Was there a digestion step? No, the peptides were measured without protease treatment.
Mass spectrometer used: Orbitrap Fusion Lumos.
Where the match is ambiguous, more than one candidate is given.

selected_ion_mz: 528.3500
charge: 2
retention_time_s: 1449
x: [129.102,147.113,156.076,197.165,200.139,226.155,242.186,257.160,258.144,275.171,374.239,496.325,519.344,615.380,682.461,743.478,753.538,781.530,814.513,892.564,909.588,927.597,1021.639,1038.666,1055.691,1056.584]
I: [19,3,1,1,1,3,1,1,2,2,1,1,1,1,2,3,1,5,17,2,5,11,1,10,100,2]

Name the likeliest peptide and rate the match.
KIAKQIVQK (0.99)

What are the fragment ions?
y1 = 147.113, y2 = 275.171, y3 = 374.239, y5 = 615.380, y6 = 743.478, y7 = 814.513, y8 = 927.597, b2 = 242.186, b6 = 682.461, b7 = 781.530, b8 = 909.588, y1-H2O = 129.102, y2-H2O = 257.160, y2-NH3 = 258.144, b8-NH3 = 892.564, a7 = 753.538, precursor-H2O++ = 519.344, precursor = 1055.691